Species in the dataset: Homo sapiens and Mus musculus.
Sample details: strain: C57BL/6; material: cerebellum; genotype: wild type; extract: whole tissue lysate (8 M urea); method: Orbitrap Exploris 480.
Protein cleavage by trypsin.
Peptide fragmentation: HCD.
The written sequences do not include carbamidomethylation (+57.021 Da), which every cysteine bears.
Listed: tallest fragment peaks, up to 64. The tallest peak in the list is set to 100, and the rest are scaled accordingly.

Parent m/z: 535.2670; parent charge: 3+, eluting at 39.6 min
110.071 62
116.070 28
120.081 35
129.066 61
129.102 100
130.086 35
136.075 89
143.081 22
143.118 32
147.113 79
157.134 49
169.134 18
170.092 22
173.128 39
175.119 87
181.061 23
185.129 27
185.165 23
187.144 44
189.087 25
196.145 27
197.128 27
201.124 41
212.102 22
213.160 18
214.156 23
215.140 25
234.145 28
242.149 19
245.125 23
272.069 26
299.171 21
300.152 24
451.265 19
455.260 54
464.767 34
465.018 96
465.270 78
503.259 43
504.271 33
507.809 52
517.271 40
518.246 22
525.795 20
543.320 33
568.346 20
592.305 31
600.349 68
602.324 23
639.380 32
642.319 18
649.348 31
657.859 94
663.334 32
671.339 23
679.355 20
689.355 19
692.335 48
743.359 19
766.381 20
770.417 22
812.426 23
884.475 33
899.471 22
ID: ECDNALRQLETVR [99%]
Calculated monoisotopic mass: 1602.7784 Da
Error: +0.5 ppm
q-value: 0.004
Precursor neutral mass: 1602.779 Da
Annotated peaks: 175.119 -> y1 +R, 504.271 -> y4 +ETV, 451.265 -> y7++ +RQL, 507.809 -> y8++ +L, 543.320 -> y9++ +A, 600.349 -> y10++ +N, 657.859 -> y11++ +D, 649.348 -> y11-NH3++, 272.069 -> b2-H2O